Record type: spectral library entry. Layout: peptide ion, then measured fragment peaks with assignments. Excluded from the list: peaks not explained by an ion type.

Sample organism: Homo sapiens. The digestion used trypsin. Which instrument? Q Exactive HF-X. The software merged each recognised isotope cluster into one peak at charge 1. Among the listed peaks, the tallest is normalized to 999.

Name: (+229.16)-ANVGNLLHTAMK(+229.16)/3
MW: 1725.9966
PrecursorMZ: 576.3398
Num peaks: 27
110.07 999 imm. H
172.07 47 int GN
223.16 35 int LH-CO
230.17 440 whole tag
239.11 100 int HT
251.15 85 int LH
301.21 39 b1
376.28 359 y1
415.25 169 b2
486.32 66 a3
507.32 243 y2
514.32 177 b3
571.34 252 b4
578.35 418 y3
657.39 116 a5
661.39 33 y4-H2O
679.40 539 y4
685.38 982 b5
770.47 190 a6
798.45 242 y5-H2O
798.47 585 b6
816.46 248 y5
883.56 49 a7
911.55 313 b7
1048.61 49 b8
1131.65 45 b9-H2O
1149.66 36 b9
Conf.: very strong